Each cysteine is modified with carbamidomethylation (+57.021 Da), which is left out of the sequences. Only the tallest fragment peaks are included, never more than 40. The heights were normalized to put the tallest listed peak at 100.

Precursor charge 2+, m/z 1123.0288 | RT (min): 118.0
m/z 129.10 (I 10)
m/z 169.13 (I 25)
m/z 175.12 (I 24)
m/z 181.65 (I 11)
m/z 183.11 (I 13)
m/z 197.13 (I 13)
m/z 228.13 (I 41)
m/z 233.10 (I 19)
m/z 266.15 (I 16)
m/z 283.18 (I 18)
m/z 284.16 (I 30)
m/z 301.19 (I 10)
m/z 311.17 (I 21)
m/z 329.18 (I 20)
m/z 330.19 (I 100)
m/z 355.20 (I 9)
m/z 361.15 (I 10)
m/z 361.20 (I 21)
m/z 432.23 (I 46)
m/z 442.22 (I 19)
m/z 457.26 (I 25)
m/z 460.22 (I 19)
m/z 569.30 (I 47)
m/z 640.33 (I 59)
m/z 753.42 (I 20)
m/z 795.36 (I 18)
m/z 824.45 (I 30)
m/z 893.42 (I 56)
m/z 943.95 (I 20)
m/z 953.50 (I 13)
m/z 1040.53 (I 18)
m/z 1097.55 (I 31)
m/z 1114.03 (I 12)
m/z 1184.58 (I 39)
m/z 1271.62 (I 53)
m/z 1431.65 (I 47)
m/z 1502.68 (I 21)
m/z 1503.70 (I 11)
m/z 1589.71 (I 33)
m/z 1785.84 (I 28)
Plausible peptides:
  AGVMTPVSACSSGSEAIAHAWR - high, 99%
Formula: C94H149N29O31S2
Monoisotopic mass: 2244.0416 Da
Error: +0.7 ppm
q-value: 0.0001
Protein: 3-oxoacyl-[acyl-carrier-protein] synthase 1 (kasA, P9WQD9)
Protein positions: 162-183
Order taken from the database: A1-V3, P6-V7
Fragment annotation:
| m/z | ion |
|---|---|
| 169.13 | int PV-CO |
| 175.12 | y1 |
| 197.13 | int PV |
| 228.13 | b3 |
| 233.10 | int MT |
| 266.15 | int PVS-H2O |
| 284.16 | int PVS |
| 355.20 | int PVSA |
| 361.20 | y2 |
| 432.23 | y3 |
| 442.22 | b5-H2O |
| 460.22 | b5 |
| 569.30 | y4 |
| 640.33 | y5 |
| 753.42 | y6 |
| 795.36 | y15²⁺ |
| 824.45 | y7 |
| 893.42 | y17²⁺ |
| 943.95 | y18²⁺ |
| 953.50 | y8 |
| 1040.53 | y9 |
| 1097.55 | y10 |
| 1114.03 | prec-H2O²⁺ |
| 1184.58 | y11 |
| 1271.62 | y12 |
| 1431.65 | y13 |
| 1502.68 | y14 |
| 1589.71 | y15 |
| 1785.84 | y17 |

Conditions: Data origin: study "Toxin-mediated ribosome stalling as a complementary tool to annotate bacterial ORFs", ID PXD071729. Material from Mycobacterium tuberculosis H37Rv was analysed. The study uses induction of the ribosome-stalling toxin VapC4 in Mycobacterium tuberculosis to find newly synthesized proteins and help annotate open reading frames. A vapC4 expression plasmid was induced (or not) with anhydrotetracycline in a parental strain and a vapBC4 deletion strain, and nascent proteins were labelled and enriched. The peptides result from digestion with trypsin. Acquisition was done on Orbitrap Eclipse.